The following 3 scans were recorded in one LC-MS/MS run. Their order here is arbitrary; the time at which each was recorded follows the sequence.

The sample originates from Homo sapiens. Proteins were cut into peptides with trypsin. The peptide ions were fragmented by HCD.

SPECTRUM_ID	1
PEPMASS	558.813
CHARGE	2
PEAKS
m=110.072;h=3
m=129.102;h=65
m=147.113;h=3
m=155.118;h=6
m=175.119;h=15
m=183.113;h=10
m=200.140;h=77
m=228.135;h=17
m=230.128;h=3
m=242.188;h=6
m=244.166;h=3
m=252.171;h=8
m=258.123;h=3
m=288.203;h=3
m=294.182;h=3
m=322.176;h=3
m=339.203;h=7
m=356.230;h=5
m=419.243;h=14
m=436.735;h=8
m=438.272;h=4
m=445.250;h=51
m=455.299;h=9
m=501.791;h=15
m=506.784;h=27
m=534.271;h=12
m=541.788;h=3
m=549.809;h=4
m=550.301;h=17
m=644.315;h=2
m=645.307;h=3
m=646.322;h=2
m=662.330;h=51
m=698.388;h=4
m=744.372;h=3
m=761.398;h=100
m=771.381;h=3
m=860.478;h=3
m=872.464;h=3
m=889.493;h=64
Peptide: NLKVQDMLR, probability 99%
Annotation: 175.12 = y1; 200.14 = a2; 228.14 = b2; 242.19 = int LK; 288.20 = y2; 339.20 = b3-NH3; 356.23 = b3; 419.24 = y3; 436.74 = y7-NH3²⁺; 438.27 = b4-NH3; 445.25 = y7²⁺; 455.30 = b4; 501.79 = y8²⁺; 534.27 = y4; 549.81 = p-H2O²⁺; 550.30 = p-NH3²⁺; 644.32 = y5-H2O; 645.31 = y5-NH3; 662.33 = y5; 698.39 = b6; 744.37 = y6-NH3; 761.40 = y6; 872.46 = y7-NH3; 889.49 = y7
RT (min): 29.6

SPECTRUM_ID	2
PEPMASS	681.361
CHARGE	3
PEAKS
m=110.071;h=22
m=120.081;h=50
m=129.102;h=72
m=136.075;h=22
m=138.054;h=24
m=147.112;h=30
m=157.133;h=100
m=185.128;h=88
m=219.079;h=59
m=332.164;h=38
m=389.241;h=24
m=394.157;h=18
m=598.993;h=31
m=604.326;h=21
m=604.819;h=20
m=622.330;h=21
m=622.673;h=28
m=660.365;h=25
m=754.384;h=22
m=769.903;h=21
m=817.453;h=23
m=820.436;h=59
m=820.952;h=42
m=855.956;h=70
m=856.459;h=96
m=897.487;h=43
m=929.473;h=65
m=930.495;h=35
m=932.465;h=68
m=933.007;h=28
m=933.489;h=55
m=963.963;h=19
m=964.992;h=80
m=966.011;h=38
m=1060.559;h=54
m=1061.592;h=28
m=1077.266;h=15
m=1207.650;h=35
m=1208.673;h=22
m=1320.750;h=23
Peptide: LAM[Oxidation]ATFALFKDGDQKLEK, probability 99%
Annotation: 120.08 = F immonium; 129.10 = y1-H2O; 147.11 = y1; 157.13 = a2; 185.13 = b2; 219.08 = int AM[Oxidation]; 332.16 = b3; 389.24 = y3; 604.33 = y10²⁺; 769.90 = y13²⁺; 817.45 = y7; 820.44 = y14²⁺; 855.96 = y15²⁺; 856.46 = y15²⁺+i; 929.47 = y16²⁺; 932.47 = y8; 964.99 = y17²⁺; 1060.56 = y9; 1207.65 = y10
RT (min): 34.8

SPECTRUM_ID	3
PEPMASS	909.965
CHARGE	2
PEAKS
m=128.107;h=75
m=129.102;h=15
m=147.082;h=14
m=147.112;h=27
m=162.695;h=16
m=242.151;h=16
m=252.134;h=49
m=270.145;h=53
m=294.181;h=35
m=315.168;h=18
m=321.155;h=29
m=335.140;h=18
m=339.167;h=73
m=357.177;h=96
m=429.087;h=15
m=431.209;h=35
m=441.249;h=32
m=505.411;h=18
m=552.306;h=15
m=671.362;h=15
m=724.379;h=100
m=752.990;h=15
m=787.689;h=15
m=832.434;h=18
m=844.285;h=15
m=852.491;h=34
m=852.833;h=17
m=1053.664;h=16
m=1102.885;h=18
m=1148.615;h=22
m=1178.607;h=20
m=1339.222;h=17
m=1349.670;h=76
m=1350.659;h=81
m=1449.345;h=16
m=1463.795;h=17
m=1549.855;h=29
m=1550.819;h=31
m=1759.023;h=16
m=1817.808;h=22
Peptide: [Acetyl]-LNSIGNYYKPWFFK, probability 99%
Annotation: 128.11 = a1; 129.10 = y1-H2O; 147.11 = y1; 242.15 = a2; 252.13 = b2-H2O; 270.15 = b2; 294.18 = y2; 315.17 = int NSI; 339.17 = b3-H2O; 357.18 = b3; 431.21 = int PWF; 441.25 = y3; 724.38 = y5; 1178.61 = y8; 1349.67 = y10
RT (min): 49.4